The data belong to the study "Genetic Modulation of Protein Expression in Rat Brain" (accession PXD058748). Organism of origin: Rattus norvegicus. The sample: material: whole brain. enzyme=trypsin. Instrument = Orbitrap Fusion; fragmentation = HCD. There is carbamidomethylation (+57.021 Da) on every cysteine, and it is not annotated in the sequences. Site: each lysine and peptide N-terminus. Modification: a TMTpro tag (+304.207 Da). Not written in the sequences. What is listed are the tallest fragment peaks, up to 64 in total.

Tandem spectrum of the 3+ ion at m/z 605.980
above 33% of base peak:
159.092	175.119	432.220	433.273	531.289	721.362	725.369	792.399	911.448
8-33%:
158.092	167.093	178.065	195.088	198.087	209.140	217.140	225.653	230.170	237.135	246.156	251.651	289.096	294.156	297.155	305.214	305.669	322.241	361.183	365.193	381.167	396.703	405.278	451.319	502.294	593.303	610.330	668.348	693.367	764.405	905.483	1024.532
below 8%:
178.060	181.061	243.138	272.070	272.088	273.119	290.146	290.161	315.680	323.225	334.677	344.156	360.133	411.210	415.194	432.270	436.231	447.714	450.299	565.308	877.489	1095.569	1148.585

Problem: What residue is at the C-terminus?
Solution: Arginine, i.e. R.

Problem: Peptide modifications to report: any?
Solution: No, nothing to report.

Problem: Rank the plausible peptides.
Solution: QCQALWGHVAADR
Confidence in the match: 0.99

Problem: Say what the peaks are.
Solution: 158.092 = y1-NH3 | 159.092 = Imm-W | 167.093 = internal-GH-CO | 175.119 = y1 | 195.088 = internal-GH | 209.140 = internal-HV-CO | 237.135 = internal-HV | 273.119 = y2-NH3 | 289.096 = internal-CQ | 290.146 = y2 | 294.156 = internal-GHV | 305.214 = cleaved tag | 334.677 = y6 2+ | 344.156 = y3-NH3 | 360.133 = internal-CQA | 361.183 = y3 | 365.193 = internal-GHVA | 381.167 = internal-WGH | 405.278 = a1 | 415.194 = y4-NH3 | 432.220 = y4 | 433.273 = b1 | 447.714 = y8-NH3 2+ | 531.289 = y5 | 565.308 = a2 | 593.303 = b2 | 668.348 = y6 | 693.367 = a3 | 721.362 = b3 | 725.369 = y7 | 764.405 = a4 | 792.399 = b4 | 877.489 = a5 | 905.483 = b5 | 911.448 = y8 | 1024.532 = y9 | 1095.569 = y10 | 1148.585 = b7

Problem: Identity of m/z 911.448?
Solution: What appears at m/z 911.448 is y8, namely the last 8 residues (WGHVAADR), charge 1+.

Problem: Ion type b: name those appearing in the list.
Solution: b1, b2, b3, b4, b5 and b7.

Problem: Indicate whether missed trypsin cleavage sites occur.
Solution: Zero missed sites.

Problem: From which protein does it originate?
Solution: ADAM metallopeptidase domain 11 (Adam11, D4A6U1), residues 518 to 530.